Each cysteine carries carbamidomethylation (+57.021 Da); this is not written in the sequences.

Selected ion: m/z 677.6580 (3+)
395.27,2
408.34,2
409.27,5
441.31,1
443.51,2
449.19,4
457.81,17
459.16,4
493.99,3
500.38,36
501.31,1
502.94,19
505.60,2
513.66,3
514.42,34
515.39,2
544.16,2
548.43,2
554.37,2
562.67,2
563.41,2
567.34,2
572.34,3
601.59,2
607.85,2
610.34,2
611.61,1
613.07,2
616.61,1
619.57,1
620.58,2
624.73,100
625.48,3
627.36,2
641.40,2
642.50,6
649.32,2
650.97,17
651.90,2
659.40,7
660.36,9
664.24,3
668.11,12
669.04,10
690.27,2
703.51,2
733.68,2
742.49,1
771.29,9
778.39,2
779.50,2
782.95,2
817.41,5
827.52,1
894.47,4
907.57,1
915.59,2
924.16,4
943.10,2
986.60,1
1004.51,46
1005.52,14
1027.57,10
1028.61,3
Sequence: AIDEHHNPLPEETVAACK
Assignment confidence: 99%
Also possible: none in contention
Mods: only the fixed ones
Formula: C86H135N25O30S
Bond coverage: 7 of 17
Measured neutral mass: 2029.952 Da
Peak annotations: 409.27 = b7²⁺; 449.19 = y4; 457.81 = b8²⁺; 502.94 = y9²⁺; 514.42 = b9²⁺; 627.36 = b11²⁺; 649.32 = y6; 817.41 = b7; 924.16 = y16²⁺; 1004.51 = y9; 1005.52 = y9 13C; 1027.57 = b9; 1028.61 = b9 13C

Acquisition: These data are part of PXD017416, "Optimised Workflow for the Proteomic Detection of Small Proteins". Species sampled: Bacillus subtilis subsp. subtilis str. 168. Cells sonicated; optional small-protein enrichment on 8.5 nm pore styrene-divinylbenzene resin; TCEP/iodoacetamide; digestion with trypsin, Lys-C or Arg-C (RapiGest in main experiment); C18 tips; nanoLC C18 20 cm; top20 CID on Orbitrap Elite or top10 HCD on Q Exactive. Sample details: strain: 168 trp+; material: cells (intracellular proteins); extract: Lys-C digest; method: LTQ Orbitrap Elite, CID. The digest was prepared with trypsin. Fragmentation was done with CID. The fragment scans are low resolution (about ±0.5 m/z).